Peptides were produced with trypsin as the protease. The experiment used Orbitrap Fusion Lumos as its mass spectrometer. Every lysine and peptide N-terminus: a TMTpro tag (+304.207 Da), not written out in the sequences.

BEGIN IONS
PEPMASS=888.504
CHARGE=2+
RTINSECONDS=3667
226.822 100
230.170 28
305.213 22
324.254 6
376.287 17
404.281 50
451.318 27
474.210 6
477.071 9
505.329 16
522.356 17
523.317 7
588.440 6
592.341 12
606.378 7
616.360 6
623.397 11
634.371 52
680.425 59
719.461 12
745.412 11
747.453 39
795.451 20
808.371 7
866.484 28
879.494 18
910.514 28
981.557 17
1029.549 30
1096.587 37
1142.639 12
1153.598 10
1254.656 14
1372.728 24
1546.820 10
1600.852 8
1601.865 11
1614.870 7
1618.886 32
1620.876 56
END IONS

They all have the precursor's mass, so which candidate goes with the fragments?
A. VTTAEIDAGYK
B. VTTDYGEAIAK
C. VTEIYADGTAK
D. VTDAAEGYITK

Choice C, VTEIYADGTAK.

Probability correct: 0.99
Fragment assignments: 305.213 -> tag ion, 376.287 -> a1, 404.281 -> b1, 451.318 -> y1, 505.329 -> b2, 522.356 -> y2, 606.378 -> a3, 616.360 -> b3-H2O, 623.397 -> y3, 634.371 -> b3, 680.425 -> y4, 719.461 -> a4, 747.453 -> b4, 795.451 -> y5, 866.484 -> y6, 879.494 -> parent-H2O++, 910.514 -> b5, 981.557 -> b6, 1029.549 -> y7, 1096.587 -> b7, 1142.639 -> y8, 1153.598 -> b8, 1254.656 -> b9, 1372.728 -> y10